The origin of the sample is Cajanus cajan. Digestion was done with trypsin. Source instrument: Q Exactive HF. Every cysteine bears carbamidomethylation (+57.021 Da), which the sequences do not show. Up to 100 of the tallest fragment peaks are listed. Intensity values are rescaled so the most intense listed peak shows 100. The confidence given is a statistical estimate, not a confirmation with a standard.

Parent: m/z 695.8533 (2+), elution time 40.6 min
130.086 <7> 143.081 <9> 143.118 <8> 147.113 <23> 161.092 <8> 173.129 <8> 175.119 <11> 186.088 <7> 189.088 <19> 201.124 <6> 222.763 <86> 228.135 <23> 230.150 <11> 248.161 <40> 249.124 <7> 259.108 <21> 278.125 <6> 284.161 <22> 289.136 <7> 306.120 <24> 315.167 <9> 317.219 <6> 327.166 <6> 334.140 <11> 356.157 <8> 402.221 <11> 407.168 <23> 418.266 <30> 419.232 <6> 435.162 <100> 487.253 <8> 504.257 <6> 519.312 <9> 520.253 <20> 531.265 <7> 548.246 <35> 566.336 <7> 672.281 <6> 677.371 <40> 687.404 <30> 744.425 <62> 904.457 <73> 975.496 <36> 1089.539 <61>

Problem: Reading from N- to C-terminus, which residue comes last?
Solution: Lysine, written K.

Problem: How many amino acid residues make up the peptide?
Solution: Its length is 14 residues.

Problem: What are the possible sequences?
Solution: TSINACGPATTAVK (near certain)

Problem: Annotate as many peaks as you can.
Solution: y9 904.457, y8 744.425, y11 1089.539, y10 975.496, y7 687.404, y4 418.266, internal IN 228.135, y1 147.113, b3-18 284.161, b2 189.088, y5 519.312, internal SIN 315.167, b5 487.253, internal SI-28 173.129, a2 161.092, y1-17 130.086, internal NA 186.088, y3 317.219, internal GPAT 327.166, internal SI 201.124

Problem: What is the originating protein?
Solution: AIG1-type G domain-containing protein (KK1_021100, A0A151UC35), residues 253 to 266.

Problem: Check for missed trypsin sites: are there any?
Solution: Zero.

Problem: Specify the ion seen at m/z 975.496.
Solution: Ion: y10. m/z: 975.496. Corresponds to the last 10 residues (ACGPATTAVK), charge 1+.

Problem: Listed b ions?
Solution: b2 and b5.